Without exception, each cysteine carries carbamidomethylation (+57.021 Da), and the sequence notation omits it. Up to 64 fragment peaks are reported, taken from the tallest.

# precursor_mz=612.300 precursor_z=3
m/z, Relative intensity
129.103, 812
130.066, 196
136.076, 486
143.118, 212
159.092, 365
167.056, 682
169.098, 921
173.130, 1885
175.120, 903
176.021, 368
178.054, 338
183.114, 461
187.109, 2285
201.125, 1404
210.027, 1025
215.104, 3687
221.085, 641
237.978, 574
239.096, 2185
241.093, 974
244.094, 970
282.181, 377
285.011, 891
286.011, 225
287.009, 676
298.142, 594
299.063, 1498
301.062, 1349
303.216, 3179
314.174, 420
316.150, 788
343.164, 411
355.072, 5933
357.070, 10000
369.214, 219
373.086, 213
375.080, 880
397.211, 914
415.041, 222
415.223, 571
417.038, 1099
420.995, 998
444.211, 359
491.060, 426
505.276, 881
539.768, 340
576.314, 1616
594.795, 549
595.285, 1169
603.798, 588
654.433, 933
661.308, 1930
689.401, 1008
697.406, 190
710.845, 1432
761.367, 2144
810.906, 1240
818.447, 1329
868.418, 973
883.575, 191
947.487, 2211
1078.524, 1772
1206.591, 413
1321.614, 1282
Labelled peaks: 175.120 = y1, 303.216 = y2, 505.276 = y4, 576.314 = y5, 689.401 = y6, 818.447 = y7, 947.487 = y8, 1078.524 = y9, 539.768 = y9++, 1206.591 = y10, 603.798 = y10++, 1321.614 = y11, 661.308 = y11++, 710.845 = y12++, 761.367 = y13++, 810.906 = y14++, 868.418 = y15++, 215.104 = b2, 314.174 = b3, 415.223 = b4, 594.795 = y10-H2O++, 595.285 = y10-NH3++, 397.211 = b4-H2O, 187.109 = a2, 173.130 = int VT-CO, 183.114 = int VT-H2O, 201.125 = int VT, 244.094 = int DQ, 298.142 = int DVT-H2O, 316.150 = int DVT, 343.164 = int VDQ, 444.211 = int TVDQ
Rank 1: VDVTVDQMEELASDKR, probability 0.99
Mods: none
Theoretical neutral mass: 1833.8778 Da
Intensity explained: 52%
Bond coverage: 14 of 15
Observed mass: 1833.878 Da

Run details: Proteolysis was carried out with trypsin. The data come from Q Exactive.